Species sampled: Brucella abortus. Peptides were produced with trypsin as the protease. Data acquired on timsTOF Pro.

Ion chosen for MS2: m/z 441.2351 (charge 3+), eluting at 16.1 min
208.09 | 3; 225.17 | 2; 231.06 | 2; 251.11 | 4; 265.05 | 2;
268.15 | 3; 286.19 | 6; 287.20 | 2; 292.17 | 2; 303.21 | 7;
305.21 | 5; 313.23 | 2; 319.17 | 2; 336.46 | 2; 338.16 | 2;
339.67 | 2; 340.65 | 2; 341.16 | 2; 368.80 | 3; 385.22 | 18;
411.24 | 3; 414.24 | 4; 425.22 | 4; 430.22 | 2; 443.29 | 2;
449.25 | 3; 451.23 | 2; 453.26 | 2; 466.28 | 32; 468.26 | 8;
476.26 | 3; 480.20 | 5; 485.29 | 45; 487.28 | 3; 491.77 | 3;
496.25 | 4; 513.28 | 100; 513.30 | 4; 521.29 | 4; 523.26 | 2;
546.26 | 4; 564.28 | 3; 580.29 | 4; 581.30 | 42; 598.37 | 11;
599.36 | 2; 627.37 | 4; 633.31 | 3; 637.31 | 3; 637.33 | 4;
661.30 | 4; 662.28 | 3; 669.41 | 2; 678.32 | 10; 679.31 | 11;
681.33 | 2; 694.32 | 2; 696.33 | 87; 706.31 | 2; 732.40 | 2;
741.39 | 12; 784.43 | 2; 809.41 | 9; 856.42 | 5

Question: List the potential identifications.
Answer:
1. RLDGAIDDYKR	high, 99%

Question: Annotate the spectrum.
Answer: 303.21: y(2) | 466.28: y(3) | 581.30: y(4) | 696.33: y(5) | 809.41: y(6) | 385.22: b(3) | 513.28: b(5) | 741.39: b(7) | 856.42: b(8) | 286.19: y(2)-NH3 | 564.28: y(4)-NH3 | 678.32: y(5)-H2O | 679.31: y(5)-NH3 | 339.67: y(5)-H2O++ | 425.22: b(4)-NH3 | 496.25: b(5)-NH3 | 485.29: a(5) | 231.06: int DD | 292.17: int YK
Looks chimeric with: HGGGGGGFGGGGFGSR/3 at m/z 440.87, with 319.17: y(3) | 480.20: b(7) | 523.26: y(5) | 580.29: y(6)